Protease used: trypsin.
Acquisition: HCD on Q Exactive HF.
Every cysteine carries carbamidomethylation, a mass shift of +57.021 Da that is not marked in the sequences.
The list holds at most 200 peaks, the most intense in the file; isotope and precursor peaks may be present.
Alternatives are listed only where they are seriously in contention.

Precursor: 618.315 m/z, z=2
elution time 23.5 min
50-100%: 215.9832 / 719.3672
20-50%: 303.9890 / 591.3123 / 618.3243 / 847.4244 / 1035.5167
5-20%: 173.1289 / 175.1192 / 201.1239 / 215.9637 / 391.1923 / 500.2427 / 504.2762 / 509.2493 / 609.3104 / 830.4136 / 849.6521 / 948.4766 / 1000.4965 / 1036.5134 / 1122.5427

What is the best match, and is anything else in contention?
* LSSTQQSLSER, confident

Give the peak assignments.
175.12	y1
391.19	y3
504.28	y4
591.31	y5
719.37	y6
847.42	y7
948.48	y8
1035.52	y9
1122.54	y10
201.12	b2
830.41	y7-NH3
509.25	y9-H2O^2+
500.24	b5-NH3
173.13	a2
609.31	p-H2O^2+
1036.51	y9 isotope

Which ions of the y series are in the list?
y1, y3, y4, y5, y6, y7, y8, y9 and y10.

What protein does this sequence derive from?
ERC protein 2 isoform X1 (erc2, A0AB32U3W7), residues 885 to 895.

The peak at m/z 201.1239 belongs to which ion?
For m/z 201.1239, the assignment is b2: the first 2 residues (LS), charge 1+.

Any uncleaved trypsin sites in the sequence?
The peptide contains none.